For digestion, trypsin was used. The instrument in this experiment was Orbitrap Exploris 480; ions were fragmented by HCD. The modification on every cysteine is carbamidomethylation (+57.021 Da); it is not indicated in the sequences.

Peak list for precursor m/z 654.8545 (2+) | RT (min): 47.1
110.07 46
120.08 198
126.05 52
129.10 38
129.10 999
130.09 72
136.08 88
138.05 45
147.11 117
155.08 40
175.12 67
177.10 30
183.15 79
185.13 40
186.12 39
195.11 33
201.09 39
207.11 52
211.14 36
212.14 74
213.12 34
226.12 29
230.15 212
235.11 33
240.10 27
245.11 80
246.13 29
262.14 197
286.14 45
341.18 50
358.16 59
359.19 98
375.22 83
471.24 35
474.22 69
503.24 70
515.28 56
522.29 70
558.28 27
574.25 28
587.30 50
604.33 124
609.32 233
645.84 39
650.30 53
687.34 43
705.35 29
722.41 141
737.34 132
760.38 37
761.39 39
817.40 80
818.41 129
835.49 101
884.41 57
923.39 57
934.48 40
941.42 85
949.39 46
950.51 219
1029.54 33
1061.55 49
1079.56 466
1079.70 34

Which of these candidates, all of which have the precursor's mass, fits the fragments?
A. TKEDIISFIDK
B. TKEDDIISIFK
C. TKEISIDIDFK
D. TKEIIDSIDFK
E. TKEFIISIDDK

TKEDIISFIDK, candidate A. Matches among the b and y ions: 15 for A, 8 for B, 7 for C, 8 for D and 7 for E.

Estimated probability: 0.99
Ion assignments: 147.11 y1+, 262.14 y2+, 375.22 y3+, 522.29 y4+, 609.32 y5+, 722.41 y6+, 835.49 y7+, 950.51 y8+, 1079.56 y9+, 604.33 y10++, 230.15 b2+, 359.19 b3+, 474.22 b4+, 587.30 b5+, 934.48 b8+, 129.10 y1-H2O+, 130.09 y1-NH3+, 245.11 y2-NH3+, 1061.55 y9-H2O+, 212.14 b2-H2O+, 213.12 b2-NH3+, 341.18 b3-H2O+, 207.11 int(SF-CO), 235.11 int(SF), 358.16 int(EDI), 471.24 int(EDII), 120.08 immonium F